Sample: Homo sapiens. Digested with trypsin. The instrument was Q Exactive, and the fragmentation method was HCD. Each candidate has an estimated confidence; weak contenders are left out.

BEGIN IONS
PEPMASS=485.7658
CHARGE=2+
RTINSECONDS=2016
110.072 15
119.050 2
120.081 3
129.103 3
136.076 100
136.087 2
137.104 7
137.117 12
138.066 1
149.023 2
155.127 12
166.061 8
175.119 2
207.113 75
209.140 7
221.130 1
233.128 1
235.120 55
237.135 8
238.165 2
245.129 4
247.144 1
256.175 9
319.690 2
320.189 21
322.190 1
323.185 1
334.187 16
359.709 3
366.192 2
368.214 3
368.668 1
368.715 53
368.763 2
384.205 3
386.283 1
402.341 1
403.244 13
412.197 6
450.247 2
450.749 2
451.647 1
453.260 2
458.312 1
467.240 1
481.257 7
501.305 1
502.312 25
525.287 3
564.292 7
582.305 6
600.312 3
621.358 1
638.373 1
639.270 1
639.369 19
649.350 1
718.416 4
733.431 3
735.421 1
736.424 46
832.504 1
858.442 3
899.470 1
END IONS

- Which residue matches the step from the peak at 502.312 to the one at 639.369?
  The step is 137.057; histidine (H) has residue mass 137.059 and matches it.

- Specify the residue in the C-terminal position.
  It is lysine (K).

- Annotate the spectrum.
  155.13 is y1 +K[Label:13C(6)15N(2)]; 256.18 is y2 +T; 403.24 is y3 +F; 502.31 is y4 +V; 639.37 is y5 +H; 320.19 is y5(2+); 736.42 is y6 +P; 368.72 is y6(2+); 450.25 is y7(2+) +Y; 137.12 is y1-18; 238.17 is y2-18; 621.36 is y5-18; 718.42 is y6-18; 359.71 is y6-18(2+); 207.11 is a2; 209.14 is internal HV-28; 235.12 is internal PH; 237.14 is internal HV; 247.14 is internal VF; 334.19 is internal PHV; 384.21 is internal HVF; 481.26 is internal PHVF; 582.31 is internal PHVFT; 110.07 is immonium H; 120.08 is immonium F; 136.08 is immonium Y

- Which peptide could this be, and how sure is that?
  AYPHVFTK[Label:13C(6)15N(2)]
Chance of being right: 99%

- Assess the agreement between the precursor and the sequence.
  Error +0.7 ppm vs. calculated m/z 485.7655.

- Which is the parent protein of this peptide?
  Cytochrome b-c1 complex subunit 8 (UQCRQ, O14949), residues 26 to 33.

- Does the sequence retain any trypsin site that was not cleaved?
  No site was missed.

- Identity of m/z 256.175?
  m/z 256.175, ion y2, the last 2 residues (TK), charge 1+.